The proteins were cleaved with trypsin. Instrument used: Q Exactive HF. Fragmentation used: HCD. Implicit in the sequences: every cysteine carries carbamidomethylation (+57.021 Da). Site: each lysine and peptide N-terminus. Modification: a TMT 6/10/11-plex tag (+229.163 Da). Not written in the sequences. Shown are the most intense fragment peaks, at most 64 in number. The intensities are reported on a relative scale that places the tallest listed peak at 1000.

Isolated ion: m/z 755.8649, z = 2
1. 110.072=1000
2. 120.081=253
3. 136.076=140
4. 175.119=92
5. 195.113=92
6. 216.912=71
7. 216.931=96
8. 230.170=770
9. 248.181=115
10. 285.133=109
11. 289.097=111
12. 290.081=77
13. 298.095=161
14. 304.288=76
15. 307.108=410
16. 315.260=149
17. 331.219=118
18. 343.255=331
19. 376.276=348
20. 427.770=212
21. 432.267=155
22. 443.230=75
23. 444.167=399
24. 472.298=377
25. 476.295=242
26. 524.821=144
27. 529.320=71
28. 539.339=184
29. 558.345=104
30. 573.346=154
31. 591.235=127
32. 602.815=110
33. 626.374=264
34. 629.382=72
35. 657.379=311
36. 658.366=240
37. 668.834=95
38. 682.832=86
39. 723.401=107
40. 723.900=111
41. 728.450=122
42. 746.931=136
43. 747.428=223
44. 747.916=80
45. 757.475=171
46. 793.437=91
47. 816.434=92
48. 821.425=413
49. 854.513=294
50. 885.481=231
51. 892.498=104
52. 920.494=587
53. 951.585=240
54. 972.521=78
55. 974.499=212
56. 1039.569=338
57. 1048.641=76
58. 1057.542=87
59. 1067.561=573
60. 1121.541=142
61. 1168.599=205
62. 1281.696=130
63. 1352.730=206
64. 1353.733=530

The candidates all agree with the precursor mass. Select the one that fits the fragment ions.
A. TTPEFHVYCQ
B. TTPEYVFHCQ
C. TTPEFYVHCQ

B, which is TTPEYVFHCQ. The matched b and y ions number 7 for A, 12 for B and 9 for C.

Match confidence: 99%
Fragment ions: 307.11 -> y2, 444.17 -> y3, 591.24 -> y4, 331.22 -> b1, 432.27 -> b2, 529.32 -> b3, 658.37 -> b4, 821.43 -> b5, 920.49 -> b6, 1067.56 -> b7, 602.82 -> b8++, 682.83 -> b9++, 289.10 -> y2-H2O, 290.08 -> y2-NH3, 892.50 -> a6, 1039.57 -> a7, 110.07 -> imm. H, 120.08 -> imm. F, 136.08 -> imm. Y, 230.17 -> tag ion